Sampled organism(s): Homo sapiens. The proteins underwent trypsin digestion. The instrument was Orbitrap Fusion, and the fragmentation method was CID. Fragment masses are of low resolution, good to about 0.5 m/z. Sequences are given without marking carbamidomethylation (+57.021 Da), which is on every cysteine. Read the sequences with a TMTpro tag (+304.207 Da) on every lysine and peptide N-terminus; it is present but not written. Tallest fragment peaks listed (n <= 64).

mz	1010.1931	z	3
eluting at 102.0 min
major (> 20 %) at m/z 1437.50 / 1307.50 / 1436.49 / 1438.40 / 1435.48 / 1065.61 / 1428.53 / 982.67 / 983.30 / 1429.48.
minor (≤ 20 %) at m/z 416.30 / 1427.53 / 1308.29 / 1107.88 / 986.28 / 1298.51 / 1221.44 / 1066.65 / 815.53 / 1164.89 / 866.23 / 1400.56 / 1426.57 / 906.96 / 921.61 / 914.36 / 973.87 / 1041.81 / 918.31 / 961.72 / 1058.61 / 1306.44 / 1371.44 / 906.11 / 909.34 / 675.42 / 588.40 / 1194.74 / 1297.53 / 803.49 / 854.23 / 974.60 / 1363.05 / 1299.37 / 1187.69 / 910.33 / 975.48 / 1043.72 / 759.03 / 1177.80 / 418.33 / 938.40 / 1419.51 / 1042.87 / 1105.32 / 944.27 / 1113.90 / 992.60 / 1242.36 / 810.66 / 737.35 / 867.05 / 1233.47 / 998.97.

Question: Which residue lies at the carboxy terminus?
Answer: R (arginine).

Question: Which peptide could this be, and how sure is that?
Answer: LQEQFDEQSKENENIGDQLR
Posterior probability: 99%

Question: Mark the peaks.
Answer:
416.30,y(3)
588.40,y(5)
815.53,y(7)
1058.61,y(9)
1187.69,y(10)
810.66,y(11)(2+)
854.23,y(12)(2+)
918.31,y(13)(2+)
982.67,y(14)(2+)
1113.90,y(16)(2+)
1242.36,y(18)(2+)
1306.44,y(19)(2+)
418.33,b(1)
675.42,b(3)
803.49,b(4)
1065.61,b(6)
1194.74,b(7)
921.61,b(10)(2+)
986.28,b(11)(2+)
1107.88,b(13)(2+)
1164.89,b(14)(2+)
1221.44,b(15)(2+)
1307.50,b(17)(2+)
1371.44,b(18)(2+)
1066.65,b(6) isotope